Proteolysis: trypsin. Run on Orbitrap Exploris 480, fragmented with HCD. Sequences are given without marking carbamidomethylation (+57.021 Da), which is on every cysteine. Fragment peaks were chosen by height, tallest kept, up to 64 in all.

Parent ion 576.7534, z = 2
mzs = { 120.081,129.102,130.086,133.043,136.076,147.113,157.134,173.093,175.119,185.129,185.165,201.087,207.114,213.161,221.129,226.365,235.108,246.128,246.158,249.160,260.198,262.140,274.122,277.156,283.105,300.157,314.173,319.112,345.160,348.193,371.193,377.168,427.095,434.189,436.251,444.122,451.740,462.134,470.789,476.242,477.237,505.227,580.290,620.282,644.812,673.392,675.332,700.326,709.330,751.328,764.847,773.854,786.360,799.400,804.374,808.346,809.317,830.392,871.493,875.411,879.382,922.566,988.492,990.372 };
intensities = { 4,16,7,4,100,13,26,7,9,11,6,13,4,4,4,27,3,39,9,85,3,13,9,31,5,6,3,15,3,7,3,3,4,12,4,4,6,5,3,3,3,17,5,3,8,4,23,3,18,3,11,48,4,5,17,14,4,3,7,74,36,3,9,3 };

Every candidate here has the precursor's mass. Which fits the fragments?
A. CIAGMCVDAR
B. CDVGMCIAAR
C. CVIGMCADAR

Option A. Matching the b and y ions to the spectrum gives 8 for A, 2 for B and 2 for C.

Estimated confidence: very high
Peaks accounted for:
133.043,a(1)
175.119,y(1)
246.128,a(2)
246.158,y(2)
274.122,b(2)
345.160,b(3)
620.282,y(5)
751.328,y(6)
808.346,y(7)
879.382,y(8)
Likely also present: YLAEVAAGDDK, charge 2, m/z 576.28; its peaks: y(1) 147.113, y(2) 262.140, b(2) 277.156, b(3) 348.193, y(3) 377.168, y(4) 434.189, b(4) 477.237, y(5) 505.227, y(7) 675.332, y(8) 804.374, y(9) 875.411, y(10) 988.492